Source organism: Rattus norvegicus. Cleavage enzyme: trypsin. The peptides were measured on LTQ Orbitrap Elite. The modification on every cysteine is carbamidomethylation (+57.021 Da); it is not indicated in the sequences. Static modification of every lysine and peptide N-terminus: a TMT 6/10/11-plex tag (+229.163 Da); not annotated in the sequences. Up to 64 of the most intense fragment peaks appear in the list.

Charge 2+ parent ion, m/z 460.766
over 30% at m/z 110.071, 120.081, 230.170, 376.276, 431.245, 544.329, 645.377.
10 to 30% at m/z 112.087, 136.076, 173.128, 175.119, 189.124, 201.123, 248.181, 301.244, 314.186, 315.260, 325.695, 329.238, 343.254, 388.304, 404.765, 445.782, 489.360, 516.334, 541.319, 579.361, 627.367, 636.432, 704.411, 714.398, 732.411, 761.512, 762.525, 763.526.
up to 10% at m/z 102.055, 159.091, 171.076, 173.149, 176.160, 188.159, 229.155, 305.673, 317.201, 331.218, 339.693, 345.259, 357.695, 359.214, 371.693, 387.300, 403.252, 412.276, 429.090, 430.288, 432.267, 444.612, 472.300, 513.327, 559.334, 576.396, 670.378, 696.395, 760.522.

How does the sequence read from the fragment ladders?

Given a precursor m/z of 460.766 and a charge of 2+, the neutral mass equals 919.517 Da.

b ions read from the N-terminal end; the starting point is a proton (1.007):
b1 317.201: +316.194 = S with the terminal +229.16
b2 431.245: +114.044 = N
b3 544.329: +113.084 = L/I
b4 645.377: +101.048 = T
b5 732.411: +87.034 = S
(MH+ - H2O) less the final b ion: 170.10 = possibly A + V, or G + L/I

Together the steps give SNLTS[gap 170.10], with each open stretch written as its mass. Each L may be isoleucine.

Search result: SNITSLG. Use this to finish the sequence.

The gap of 170.10 is LG, calculated 170.106.
Peptide mass: 919.518 Da (calculated).

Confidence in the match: 90%
Assignments:
- 189.124: y2
- 230.170: tag ion
- 317.201: b1
- 403.252: a2
- 431.245: b2
- 516.334: a3
- 544.329: b3
- 627.367: b4-H2O
- 645.377: b4
- 704.411: a5
- 714.398: b5-H2O
- 732.411: b5